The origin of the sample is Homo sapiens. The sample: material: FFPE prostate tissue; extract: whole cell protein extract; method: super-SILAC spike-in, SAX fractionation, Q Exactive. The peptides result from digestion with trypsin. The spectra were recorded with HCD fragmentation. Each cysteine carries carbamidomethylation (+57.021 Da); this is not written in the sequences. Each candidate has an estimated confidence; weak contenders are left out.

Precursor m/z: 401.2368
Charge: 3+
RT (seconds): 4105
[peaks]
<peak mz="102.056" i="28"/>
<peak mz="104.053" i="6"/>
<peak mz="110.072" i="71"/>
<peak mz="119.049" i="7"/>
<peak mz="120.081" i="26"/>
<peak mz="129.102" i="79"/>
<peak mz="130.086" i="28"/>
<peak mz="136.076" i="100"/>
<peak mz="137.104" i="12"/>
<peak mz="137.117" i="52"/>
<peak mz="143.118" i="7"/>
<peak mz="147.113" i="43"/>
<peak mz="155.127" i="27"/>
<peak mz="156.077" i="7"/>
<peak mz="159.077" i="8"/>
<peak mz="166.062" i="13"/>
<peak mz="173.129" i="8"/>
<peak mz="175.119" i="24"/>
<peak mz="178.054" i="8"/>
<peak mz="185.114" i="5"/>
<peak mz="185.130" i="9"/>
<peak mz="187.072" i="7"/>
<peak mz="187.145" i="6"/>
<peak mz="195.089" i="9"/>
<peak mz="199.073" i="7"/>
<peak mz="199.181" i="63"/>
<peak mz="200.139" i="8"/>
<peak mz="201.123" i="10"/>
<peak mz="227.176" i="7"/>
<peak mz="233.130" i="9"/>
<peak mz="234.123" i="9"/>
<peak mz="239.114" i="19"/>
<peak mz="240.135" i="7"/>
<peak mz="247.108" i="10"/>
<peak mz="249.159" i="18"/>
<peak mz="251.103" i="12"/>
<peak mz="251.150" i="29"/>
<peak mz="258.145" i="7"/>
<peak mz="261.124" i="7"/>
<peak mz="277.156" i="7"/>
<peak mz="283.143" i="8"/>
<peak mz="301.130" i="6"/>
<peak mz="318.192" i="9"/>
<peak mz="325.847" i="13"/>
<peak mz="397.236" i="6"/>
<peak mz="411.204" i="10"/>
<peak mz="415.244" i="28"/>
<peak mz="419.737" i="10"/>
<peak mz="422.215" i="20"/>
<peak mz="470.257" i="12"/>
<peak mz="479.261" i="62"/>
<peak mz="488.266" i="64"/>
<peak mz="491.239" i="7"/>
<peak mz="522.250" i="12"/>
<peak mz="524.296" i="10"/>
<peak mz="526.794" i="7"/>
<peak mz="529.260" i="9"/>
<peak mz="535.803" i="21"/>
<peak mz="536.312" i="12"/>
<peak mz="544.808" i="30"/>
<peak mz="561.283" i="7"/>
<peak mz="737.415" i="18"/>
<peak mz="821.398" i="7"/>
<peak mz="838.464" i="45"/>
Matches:
* IIHTGEKLYK: 99%
Theoretical neutral mass: 1200.6867 Da
Precursor mass error: +1.6 ppm
Intensity explained: 62%
Bonds covered: 5 of 9
Measured neutral mass: 1200.689 Da
Residues the ladder does not order: G5-Y9
Peak labels: Imm-Y = 136.08; y1-H2O+ = 129.10; Imm-H = 110.07; y8++ = 488.27; a2+ = 199.18; y8-H2O++ = 479.26; y7+ = 838.46; y1+ = 147.11; y9++ = 544.81; int(IH) = 251.15; Imm-E = 102.06; y1-NH3+ = 130.09; y9-H2O++ = 535.80; int(HT) = 239.11; int(LY-CO) = 249.16; y6+ = 737.42; y8+++ = 325.85; y7++ = 419.74; int(TG) = 159.08; int(EK-H2O) = 240.14; int(GE) = 187.07; int(LY) = 277.16; b2+ = 227.18; int(EK) = 258.15